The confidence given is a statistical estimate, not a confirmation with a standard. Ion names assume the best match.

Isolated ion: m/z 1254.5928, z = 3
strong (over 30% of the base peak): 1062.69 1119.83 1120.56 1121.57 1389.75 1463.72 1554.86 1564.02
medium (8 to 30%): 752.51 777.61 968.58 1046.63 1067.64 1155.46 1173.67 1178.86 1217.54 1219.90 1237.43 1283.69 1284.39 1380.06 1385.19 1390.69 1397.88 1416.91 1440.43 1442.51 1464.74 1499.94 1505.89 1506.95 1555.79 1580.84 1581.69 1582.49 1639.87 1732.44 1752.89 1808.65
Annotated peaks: y6 (752.51); y8 (968.58); y9 (1067.64); y12 (1416.91); y13++ (777.61); y19++ (1062.69); y20++ (1119.83); y22++ (1219.90); y32+++ (1178.86); b22++ (1173.67); b26++ (1397.88); b28++ (1505.89); b33++ (1808.65); b20-H2O++ (1046.63); b24++ or y23++ (1283.69)
Putative peptide: NNASTDYDLSDKSINPLGGFVHYGEVTN[+0.9840]DFVMLK - fairly high
Elemental formula: C166H249N41O57S
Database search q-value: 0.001
Protein: Large ribosomal subunit protein uL3 (RPL3, P39023)
Residues: 301-334
Species: Homo sapiens
Measured neutral mass: 3760.757 Da
Stretches of unproven order: A3-K12, S13-I14, P16-V21, Y23-E25, T27-N28, D29-L33

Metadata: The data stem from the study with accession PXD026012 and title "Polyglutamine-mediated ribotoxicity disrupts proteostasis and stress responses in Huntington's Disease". Organisms in this study: Homo sapiens and Mus musculus. Polysome or detergent-resistant aggregate proteins precipitated with methanol-chloroform, reduced, alkylated and trypsin digested in urea. Peptides were separated by nanoLC on a C18 EASY-Spray column and analysed by data-dependent MS/MS on a Q Exactive Plus or Orbitrap Elite. Conditions of this sample: method: CID, ion trap MS/MS peak list (MaxQuant). The protease here was trypsin. The fragment scans are low resolution (about ±0.5 m/z).